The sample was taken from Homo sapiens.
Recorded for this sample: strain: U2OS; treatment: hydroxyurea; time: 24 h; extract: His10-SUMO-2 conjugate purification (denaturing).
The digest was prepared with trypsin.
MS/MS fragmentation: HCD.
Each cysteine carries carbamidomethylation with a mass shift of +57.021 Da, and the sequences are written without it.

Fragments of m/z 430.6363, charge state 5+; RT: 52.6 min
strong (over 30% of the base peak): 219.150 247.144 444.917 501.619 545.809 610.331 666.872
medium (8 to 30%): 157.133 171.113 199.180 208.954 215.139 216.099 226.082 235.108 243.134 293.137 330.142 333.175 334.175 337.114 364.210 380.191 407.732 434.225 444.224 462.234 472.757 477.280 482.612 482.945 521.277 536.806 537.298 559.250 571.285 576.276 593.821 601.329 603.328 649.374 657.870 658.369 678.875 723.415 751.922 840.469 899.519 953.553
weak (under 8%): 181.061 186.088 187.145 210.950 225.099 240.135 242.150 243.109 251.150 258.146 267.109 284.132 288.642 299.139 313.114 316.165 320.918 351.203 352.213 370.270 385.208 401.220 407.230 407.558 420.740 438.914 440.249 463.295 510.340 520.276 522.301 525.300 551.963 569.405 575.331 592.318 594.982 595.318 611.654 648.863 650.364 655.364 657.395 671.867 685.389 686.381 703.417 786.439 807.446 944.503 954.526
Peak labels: 333.18 y3, 434.23 y4, 571.29 y5, 840.47 y7, 420.74 y7++, 953.55 y8, 477.28 y8++, 545.81 y9++, 364.21 y9+++, 610.33 y10++, 666.87 y11++, 444.92 y11+++, 723.42 y12++, 482.61 y12+++, 751.92 y13++, 501.62 y13+++, 525.30 y14+++, 247.14 b2, 334.18 b3, 462.23 b4, 576.28 b5, 258.15 y2-H2O, 536.81 y9-H2O++, 537.30 y9-NH3++, 601.33 y10-H2O++, 657.87 y11-H2O++, 316.17 b3-H2O, 444.22 b4-H2O, 559.25 b5-NH3, 219.15 a2, 171.11 int(GL), 186.09 int(NA), 215.14 int(LE-CO), 216.10 int(SQ), 235.11 int(FS), 242.15 int(AGL), 243.11 int(QN), 243.13 int(LE), 251.15 int(HL), 267.11 int(EH), 330.14 int(SQN), 380.19 int(LEH), 482.95 y12+++ M+1, 658.37 y11-H2O++ M+1
Top hit: VFSQNAGLLEHLRIHTGEK
Reliability: 99%
Modifications: none; Calculated monoisotopic mass: 2148.1440 Da; Mass error: +0.5 ppm; Intensity explained: 69%; Cleavages seen: 14 of 18; Protein match: Zinc finger and SCAN domain-containing protein 26 (ZSCAN26, Q16670); Location: 318-336; Species: Homo sapiens; Precursor neutral mass: 2148.145 Da; Order not fixed by the main ion series: V1-F2, R13-I14, G17-K19